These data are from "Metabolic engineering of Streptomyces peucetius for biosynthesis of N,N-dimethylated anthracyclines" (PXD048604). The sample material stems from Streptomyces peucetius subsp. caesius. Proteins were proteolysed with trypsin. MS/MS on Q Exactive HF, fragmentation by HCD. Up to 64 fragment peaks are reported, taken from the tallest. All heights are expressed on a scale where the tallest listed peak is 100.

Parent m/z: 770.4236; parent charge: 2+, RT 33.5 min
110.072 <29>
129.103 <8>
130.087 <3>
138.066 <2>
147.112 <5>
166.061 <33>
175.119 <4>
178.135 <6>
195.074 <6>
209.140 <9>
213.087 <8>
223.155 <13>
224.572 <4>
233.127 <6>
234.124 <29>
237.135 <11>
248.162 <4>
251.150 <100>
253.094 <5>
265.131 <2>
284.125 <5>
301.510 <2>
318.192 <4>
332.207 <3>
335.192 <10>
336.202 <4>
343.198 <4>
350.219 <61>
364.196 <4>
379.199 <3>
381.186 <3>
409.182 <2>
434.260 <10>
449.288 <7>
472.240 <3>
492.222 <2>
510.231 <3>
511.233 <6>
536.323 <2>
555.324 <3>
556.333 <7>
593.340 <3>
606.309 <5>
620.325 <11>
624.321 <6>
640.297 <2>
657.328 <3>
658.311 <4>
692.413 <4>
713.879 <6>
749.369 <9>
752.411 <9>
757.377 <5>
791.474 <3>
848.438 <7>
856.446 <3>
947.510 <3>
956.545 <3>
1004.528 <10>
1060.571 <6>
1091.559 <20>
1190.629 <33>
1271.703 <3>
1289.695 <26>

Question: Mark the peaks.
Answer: 147.112 is y1 +K, 248.162 is y2 +T, 335.192 is y3 +S, 434.260 is y4 +V, 620.325 is y6 +GE, 749.369 is y7 +E, 848.438 is y8 +V, 947.510 is y9 +V, 1004.528 is y10 +G, 1091.559 is y11 +S, 1190.629 is y12 +V, 1289.695 is y13 +V, 713.879 is y14++ +H, 251.150 is b2 +IH, 350.219 is b3 +V, 449.288 is b4 +V, 536.323 is b5 +S, 593.340 is b6 +G, 692.413 is b7 +V, 791.474 is b8 +V, 129.103 is y1-H2O, 130.087 is y1-NH3, 332.207 is b3-H2O, 223.155 is a2, 209.140 is internal-HV-CO, 237.135 is internal-HV, 336.202 is internal-HVV, 343.198 is internal-VVSG, 110.072 is H immonium

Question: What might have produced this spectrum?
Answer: IHVVSGVVEGEVSTK - high, 99%

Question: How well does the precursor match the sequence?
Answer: m/z (calc) = 770.4225; error = +1.4 ppm.

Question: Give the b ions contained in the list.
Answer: b2, b3, b4, b5, b6, b7 and b8.

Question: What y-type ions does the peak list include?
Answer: y1, y2, y3, y4, y6, y7, y8, y9, y10, y11, y12, y13 and y14.

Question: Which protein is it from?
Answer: Large ribosomal subunit protein uL4 (rplD, A0ABY6IA68), residues 123 to 137.